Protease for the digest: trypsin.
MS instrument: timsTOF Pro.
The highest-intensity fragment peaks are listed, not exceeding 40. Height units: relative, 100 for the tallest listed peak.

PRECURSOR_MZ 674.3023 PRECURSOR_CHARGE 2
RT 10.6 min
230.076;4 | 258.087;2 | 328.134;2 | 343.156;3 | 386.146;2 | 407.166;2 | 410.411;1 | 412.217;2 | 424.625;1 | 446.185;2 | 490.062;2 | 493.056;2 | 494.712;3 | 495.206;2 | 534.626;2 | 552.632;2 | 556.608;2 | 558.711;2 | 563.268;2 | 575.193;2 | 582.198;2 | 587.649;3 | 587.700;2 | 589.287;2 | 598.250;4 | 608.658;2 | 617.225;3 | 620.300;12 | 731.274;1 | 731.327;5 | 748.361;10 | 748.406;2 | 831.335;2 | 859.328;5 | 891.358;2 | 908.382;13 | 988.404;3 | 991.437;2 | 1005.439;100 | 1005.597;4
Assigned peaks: 563.268 (y(5)), 620.300 (y(6)), 748.361 (y(7)), 908.382 (y(8)), 1005.439 (y(9)), 230.076 (b(3)), 343.156 (b(4)), 731.327 (y(7)-NH3), 891.358 (y(8)-NH3), 446.185 (y(8)-NH3^2), 988.404 (y(9)-NH3), 494.712 (y(9)-NH3^2), 258.087 (int. PC(cam)), 386.146 (int. PC(cam)Q)
Leading candidate: DGGLPC(cam)QGSSNQK (confidence 0.99)
Modifications: carbamidomethylation on C6
Monoisotopic mass: 1346.5885 Da
Matched intensity: 75%
Cleavages seen: 6 of 12
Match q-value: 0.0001
Neutral mass: 1346.590 Da
Stretches of unproven order: D1-G3, S9-K13